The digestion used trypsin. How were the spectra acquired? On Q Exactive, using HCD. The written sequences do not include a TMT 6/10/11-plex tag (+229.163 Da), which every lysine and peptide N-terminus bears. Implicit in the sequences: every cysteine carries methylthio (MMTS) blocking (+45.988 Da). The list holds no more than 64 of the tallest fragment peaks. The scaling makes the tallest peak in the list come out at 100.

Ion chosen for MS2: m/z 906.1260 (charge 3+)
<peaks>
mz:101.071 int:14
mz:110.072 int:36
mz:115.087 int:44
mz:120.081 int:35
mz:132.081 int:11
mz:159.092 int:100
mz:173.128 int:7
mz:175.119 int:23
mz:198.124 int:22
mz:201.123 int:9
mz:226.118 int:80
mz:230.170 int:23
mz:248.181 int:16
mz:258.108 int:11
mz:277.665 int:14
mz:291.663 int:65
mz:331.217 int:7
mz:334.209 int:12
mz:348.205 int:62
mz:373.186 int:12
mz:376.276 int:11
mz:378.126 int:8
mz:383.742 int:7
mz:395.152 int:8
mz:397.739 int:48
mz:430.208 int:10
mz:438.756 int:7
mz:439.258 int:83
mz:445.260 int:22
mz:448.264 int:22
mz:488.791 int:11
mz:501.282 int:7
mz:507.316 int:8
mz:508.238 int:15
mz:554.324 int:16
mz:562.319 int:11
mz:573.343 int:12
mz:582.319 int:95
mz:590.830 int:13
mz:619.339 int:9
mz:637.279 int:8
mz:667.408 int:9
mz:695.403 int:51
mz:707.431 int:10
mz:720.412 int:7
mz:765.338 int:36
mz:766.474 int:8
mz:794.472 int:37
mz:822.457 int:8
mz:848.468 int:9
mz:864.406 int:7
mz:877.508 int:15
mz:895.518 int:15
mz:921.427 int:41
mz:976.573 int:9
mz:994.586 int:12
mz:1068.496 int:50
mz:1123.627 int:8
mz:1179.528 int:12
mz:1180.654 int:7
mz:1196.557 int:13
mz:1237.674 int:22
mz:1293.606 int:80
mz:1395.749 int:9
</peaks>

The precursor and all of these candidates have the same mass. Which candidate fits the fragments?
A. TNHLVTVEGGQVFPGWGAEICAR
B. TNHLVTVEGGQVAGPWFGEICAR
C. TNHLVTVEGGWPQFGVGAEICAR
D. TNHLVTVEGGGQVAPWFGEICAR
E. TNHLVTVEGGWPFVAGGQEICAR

Option C. Matched b and y ions by option: 22 for A, 21 for B, 27 for C, 21 for D and 24 for E.

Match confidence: 99%
Fragment ions:
ion	m/z
imm W	159.09
b3	582.32
b6-H2O++	439.26
internal PQ	226.12
y12	1293.61
b3++	291.66
b4++	348.21
b4	695.40
y10	1068.50
b5++	397.74
y9	921.43
b5	794.47
imm H	110.07
y7	765.34
imm F	120.08
y1	175.12
tag ion	230.17
internal PQ-CO	198.12
b2	445.26
b10	1237.67
b6++	448.26
a3	554.32
b6-H2O	877.51
b6	895.52
y4	508.24
imm Q	101.07
b9++	590.83
y11	1196.56
internal PQF	373.19
y11-NH3	1179.53
b7	994.59
b7-H2O++	488.79
internal GAE	258.11
b8++	562.32
internal PQFG	430.21
a4	667.41
internal VT	201.12
b10++	619.34
b7-H2O	976.57
y3-NH3	378.13
y3	395.15
b8	1123.63
y5	637.28
a5	766.47
y8	864.41
b1	331.22
b9	1180.65
internal VT-CO	173.13